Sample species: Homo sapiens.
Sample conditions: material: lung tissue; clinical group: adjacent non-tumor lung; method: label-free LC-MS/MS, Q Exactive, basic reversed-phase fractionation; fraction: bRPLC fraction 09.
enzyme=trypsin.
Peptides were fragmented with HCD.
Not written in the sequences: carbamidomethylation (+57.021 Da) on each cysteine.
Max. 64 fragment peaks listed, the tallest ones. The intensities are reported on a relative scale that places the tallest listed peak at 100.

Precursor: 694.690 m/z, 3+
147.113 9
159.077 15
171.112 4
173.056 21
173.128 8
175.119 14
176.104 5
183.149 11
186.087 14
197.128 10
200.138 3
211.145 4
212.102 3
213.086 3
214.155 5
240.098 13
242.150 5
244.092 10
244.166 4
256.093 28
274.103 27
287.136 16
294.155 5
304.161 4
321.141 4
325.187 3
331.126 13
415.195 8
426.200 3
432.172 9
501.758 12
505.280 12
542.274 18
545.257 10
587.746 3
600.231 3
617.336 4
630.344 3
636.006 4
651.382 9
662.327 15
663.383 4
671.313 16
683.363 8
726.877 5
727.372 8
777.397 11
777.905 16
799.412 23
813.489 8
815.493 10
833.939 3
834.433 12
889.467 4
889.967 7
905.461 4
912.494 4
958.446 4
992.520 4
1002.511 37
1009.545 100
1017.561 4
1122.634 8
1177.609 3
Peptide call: TGQQLTSDQLPIKEGYFR picked at isotope +1, 60%; TGQQLTSDQ(deam)LPIKEGYFR, 20%; TGQQ(deam)LTSDQLPIKEGYFR, 10%
Organism: Homo sapiens | Observed mass: 2081.048 Da (M+1 peak)
Fragment matches for the first candidate: [(159.077, "b2"), (175.119, "y1"), (183.149, "int LP-CO"), (186.087, "int GQ"), (211.145, "int LP"), (214.155, "int QL-CO"), (242.150, "int QL"), (244.092, "int DQ"), (287.136, "b3"), (331.126, "int SDQ"), (415.195, "b4"), (432.172, "int TSDQ"), (505.280, "y8++"), (542.274, "y4"), (617.336, "y10-NH3++"), (671.313, "y5"), (683.363, "y11++"), (726.877, "y12++"), (727.372, "y12++ M+1"), (777.397, "y13++"), (777.905, "y13++ M+1"), (799.412, "y6"), (833.939, "y14++"), (889.467, "y15-NH3++"), (889.967, "y15-NH3++ M+1"), (912.494, "y7"), (992.520, "y8-NH3"), (1009.545, "y8"), (1122.634, "y9")]